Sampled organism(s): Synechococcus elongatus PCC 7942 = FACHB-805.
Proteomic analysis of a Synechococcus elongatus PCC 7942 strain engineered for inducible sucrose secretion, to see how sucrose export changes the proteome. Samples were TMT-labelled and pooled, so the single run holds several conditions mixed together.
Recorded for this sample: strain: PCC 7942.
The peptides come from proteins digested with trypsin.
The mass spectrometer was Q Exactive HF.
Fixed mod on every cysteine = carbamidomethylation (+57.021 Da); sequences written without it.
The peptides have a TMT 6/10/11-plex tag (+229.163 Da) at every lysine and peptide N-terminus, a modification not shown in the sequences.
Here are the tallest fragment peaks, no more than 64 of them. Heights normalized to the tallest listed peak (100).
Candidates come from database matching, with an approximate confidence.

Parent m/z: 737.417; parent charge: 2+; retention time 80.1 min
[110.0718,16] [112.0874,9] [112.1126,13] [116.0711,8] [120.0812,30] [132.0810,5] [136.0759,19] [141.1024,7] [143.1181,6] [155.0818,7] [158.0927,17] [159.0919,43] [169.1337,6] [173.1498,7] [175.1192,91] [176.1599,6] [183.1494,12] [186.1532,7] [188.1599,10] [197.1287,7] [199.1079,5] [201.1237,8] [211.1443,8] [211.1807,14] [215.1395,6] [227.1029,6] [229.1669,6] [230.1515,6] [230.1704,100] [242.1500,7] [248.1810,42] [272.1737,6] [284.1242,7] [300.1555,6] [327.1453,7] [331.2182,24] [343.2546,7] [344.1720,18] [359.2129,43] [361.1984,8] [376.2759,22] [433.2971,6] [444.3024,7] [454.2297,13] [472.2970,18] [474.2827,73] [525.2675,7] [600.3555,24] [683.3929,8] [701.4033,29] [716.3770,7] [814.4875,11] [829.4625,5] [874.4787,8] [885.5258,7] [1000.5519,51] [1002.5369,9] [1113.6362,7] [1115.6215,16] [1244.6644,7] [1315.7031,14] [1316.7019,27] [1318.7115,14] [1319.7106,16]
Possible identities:
#1 ELQTIADLWR (confidence 99%)
Modifications: only the fixed ones; Chemical formula: C64[13C]4H109N16[15N]O19; Theoretical neutral mass: 1472.8190 Da; Bonds covered: 9 of 9; Precursor neutral mass: 1472.819 Da
Fragment matches: immonium R-NH3 at 112.0874, y1-NH3 at 158.0927, immonium W at 159.0919, y1 at 175.1192, int TI-H2O at 197.1287, int TI at 215.1395, whole tag at 230.1704, int LQ at 242.1500, int IAD at 300.1555, a1 at 331.2182, y2-NH3 at 344.1720, b1 at 359.2129, y2 at 361.1984, a2 at 444.3024, b2 at 472.2970, y3 at 474.2827, b3 at 600.3555, b4-H2O at 683.3929, b4 at 701.4033, b5 at 814.4875, y7 at 874.4787, b6 at 885.5258, b7 at 1000.5519, y8 at 1002.5369, b8 at 1113.6362, y9 at 1115.6215